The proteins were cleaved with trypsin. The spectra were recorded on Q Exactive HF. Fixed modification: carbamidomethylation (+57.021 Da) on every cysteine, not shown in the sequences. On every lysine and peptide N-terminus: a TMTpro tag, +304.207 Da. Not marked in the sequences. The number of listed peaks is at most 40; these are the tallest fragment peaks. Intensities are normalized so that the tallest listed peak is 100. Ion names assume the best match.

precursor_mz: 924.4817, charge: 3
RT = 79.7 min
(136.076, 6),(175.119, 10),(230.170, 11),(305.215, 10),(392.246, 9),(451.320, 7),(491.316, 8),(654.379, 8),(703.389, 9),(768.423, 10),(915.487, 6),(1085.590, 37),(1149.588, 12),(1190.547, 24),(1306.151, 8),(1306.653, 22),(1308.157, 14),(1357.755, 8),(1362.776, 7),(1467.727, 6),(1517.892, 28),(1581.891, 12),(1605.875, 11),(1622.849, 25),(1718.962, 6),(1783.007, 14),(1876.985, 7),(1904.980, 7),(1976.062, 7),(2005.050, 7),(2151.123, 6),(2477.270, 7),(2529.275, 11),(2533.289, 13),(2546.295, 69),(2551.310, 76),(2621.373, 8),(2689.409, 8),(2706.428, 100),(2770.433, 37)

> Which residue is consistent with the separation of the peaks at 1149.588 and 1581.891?
Gap 432.303: lysine (K) with a TMTpro tag, residue mass 432.302.

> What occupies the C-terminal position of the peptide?
It is arginine (R).

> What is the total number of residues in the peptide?
Its length is 17 residues.

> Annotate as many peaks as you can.
y1: 175.119
y9: 1149.588
y10: 1581.891
b1: 392.246
b2: 491.316
b3: 654.379
b4: 768.423
b5: 915.487
b7: 1190.547
b8: 1622.849
b11: 2005.050
y6-64: 703.389
y9-64: 1085.590
y10-64: 1517.892
imm(Y): 136.076
cleaved tag: 305.215

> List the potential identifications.
SVYNFCDKPWVFAQM[Oxidation]VR (high, 90%); alternatively SVYNFCDKPW[Oxidation]VFAQMVR (very low, 5%)

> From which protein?
Synapsin-1 (Syn1, P09951), residues 218 to 234.